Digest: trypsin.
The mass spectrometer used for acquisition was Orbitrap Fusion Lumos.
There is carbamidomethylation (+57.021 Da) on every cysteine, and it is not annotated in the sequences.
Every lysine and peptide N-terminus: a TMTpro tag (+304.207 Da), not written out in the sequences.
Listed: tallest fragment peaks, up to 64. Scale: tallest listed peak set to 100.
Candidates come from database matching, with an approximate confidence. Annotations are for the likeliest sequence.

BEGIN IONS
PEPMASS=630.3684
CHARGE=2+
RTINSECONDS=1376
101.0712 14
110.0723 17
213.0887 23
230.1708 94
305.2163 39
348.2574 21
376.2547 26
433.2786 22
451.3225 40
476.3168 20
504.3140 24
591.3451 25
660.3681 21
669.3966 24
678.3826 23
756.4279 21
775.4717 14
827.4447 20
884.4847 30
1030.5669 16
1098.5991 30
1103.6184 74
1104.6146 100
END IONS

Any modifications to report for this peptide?
No, there is none to report.

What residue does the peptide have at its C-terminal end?
Lysine, i.e. K.

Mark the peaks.
y1 +K 451.3225, y3 +SM 669.3966, y4 +S 756.4279, y6 +GA 884.4847, b1 +A 376.2547, b2 +G 433.2786, b3 +A 504.3140, b4 +S 591.3451, b5 +S 678.3826, b5-H2O 660.3681, a1 348.2574, a3 476.3168, cleaved tag 305.2163

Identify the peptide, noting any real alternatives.
AGASSMK (firm)

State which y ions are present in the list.
y1, y3, y4 and y6.

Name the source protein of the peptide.
Sorting nexin-9 (Snx9, Q91VH2), residues 196 to 202.

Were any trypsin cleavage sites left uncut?
No missed cleavages.